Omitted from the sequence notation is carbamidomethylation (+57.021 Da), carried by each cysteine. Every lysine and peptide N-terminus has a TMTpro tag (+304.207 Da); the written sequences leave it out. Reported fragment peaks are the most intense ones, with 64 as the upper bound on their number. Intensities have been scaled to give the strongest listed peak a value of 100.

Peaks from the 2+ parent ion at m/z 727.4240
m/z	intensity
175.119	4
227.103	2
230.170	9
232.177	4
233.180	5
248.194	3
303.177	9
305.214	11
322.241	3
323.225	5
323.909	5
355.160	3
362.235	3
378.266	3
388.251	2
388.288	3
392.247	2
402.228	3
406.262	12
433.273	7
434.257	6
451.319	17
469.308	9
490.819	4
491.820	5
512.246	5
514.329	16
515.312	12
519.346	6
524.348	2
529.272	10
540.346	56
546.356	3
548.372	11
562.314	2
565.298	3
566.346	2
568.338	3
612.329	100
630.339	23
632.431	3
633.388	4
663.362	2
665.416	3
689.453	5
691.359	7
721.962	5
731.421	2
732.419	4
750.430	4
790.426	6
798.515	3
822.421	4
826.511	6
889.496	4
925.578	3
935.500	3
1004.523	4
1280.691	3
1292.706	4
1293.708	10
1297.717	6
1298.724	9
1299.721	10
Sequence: TLIGHVPEQR
Estimated probability: 0.90
Competing matches: none in contention
Formula: C58[13C]7H109N17[15N]2O18; Share of listed intensity explained: 17%; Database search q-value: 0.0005; Residues the ladder does not order: P7-E8
Annotated peaks:
  406.26 b1
  305.21 cleaved tag
  529.27 y4
  303.18 y2
  826.51 b5
  519.35 b2
  689.45 b4
  512.25 y4-NH3
  175.12 y1
  822.42 y7
  935.50 y8
  925.58 b6
  798.52 a5
  378.27 a1
  632.43 b3

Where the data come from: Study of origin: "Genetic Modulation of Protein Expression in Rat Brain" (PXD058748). Organism: Rattus norvegicus. Recorded for this sample: material: whole brain. Digest: trypsin. MS/MS on Orbitrap Fusion, fragmentation by HCD.